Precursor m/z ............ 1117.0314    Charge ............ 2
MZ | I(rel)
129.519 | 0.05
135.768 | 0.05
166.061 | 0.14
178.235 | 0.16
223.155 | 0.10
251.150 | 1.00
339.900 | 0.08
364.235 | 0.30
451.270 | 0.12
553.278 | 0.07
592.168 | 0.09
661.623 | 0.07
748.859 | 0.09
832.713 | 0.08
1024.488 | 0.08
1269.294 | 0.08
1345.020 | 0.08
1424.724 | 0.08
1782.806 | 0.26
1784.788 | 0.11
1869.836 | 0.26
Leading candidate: LHISPSNMSNQNTQEYLEK - possible
Neutral mass: 2232.048 Da
What each peak is:
223.155 → a2
251.150 → b2
364.235 → b3
451.270 → b4
1024.488 → y8
1782.806 → y15
1869.836 → y16

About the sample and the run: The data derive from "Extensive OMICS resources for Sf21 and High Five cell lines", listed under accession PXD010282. Species in the dataset: Spodoptera frugiperda and Trichoplusia ni. Sample details: strain: High Five; material: cells; extract: tryptic peptides, high pH reversed-phase prefractionated; method: MaxQuant Andromeda peak list, HCD FTMS. Protease: trypsin. Multiply charged fragments may be listed at their singly charged m/z, since the data were charge-deconvoluted.